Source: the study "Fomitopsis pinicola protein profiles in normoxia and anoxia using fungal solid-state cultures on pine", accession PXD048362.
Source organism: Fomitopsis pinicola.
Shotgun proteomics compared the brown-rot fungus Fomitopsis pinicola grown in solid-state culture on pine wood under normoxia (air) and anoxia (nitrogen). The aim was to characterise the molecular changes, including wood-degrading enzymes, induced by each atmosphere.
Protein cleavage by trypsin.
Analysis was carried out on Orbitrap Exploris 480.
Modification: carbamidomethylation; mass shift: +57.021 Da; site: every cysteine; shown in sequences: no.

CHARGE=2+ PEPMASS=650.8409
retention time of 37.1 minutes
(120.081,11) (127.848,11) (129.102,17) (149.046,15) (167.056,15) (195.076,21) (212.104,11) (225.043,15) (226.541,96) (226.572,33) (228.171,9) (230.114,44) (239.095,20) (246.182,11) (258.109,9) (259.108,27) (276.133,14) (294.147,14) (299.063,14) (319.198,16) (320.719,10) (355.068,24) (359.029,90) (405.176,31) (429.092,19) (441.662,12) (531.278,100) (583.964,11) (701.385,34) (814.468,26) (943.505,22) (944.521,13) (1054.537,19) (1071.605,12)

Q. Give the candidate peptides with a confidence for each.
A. TQQELGIPDTAK (high, 99%)

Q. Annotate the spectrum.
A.
129.102 → y1-18
212.104 → b2-18
230.114 → b2
319.198 → y3
531.278 → y5
701.385 → y7
814.468 → y8
943.505 → y9
1054.537 → y10-17